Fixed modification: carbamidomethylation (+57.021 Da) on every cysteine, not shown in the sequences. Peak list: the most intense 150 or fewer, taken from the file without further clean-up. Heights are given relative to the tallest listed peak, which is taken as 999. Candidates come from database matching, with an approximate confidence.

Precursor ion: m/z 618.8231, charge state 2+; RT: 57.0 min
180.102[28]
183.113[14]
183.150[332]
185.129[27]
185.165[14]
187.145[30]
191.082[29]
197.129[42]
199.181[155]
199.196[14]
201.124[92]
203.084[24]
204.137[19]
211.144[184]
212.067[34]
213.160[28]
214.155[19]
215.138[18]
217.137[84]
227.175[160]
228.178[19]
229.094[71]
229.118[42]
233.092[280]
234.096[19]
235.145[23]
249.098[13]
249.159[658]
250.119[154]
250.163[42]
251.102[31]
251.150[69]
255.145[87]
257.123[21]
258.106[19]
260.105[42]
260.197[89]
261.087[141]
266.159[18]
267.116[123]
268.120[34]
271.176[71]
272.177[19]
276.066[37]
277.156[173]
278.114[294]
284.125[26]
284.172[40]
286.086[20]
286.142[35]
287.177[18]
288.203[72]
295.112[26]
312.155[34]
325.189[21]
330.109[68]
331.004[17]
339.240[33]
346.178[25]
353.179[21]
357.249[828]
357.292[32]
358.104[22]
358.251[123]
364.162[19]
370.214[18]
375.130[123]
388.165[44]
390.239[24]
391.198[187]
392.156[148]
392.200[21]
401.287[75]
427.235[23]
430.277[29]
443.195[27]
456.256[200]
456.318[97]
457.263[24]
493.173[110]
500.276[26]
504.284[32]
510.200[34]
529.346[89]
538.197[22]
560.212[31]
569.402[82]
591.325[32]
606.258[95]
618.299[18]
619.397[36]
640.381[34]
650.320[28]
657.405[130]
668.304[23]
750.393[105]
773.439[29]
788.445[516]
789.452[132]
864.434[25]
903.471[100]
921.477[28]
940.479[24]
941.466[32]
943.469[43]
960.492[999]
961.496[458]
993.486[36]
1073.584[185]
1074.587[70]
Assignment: YLGDMQQLLR, very high
Modified residues: none; Theoretical neutral mass: 1235.6332 Da; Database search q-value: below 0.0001; Source protein: DUF5745 domain-containing protein (LMXM_21_1480, E9AVD2); Residues: 692-701; Neutral mass: 1235.632 Da; Stretches of unproven order: L9-R10
Interpreted peaks: a2 at 249.16, a2 isotope at 250.16, y2-NH3 at 271.18, y2-NH3 isotope at 272.18, b2 at 277.16, internal LGD at 286.14, y2 at 288.20, internal DMQ at 375.13, internal MQQ at 388.17, y3 at 401.29, y4 at 529.35, y5-NH3 at 640.38, y5 at 657.41, y6 at 788.45, y6 isotope at 789.45, y7 at 903.47, y8-NH3 at 943.47, y8 at 960.49, y8 isotope at 961.50, y9 at 1073.58, y9 isotope at 1074.59
Looks chimeric with: YNNYILVPIK (2+, m/z 618.85): y2 at 260.20, b2 at 278.11, y3 at 357.25, b3 at 392.16, y4 at 456.32, y5 at 569.40, b5 at 668.30

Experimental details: The analysed material came from Leishmania mexicana MHOM/GT/2001/U1103. Conditions of this sample: strain: MHOM/GT/2001/U1103 Cas9 T7; material: flagellar skeletons (axonemes) of promastigotes; genotype: parental (Cas9 T7); extract: detergent- and salt-insoluble flagellar skeleton fraction. Peptides were produced with trypsin as the protease. Acquired on Q Exactive with HCD.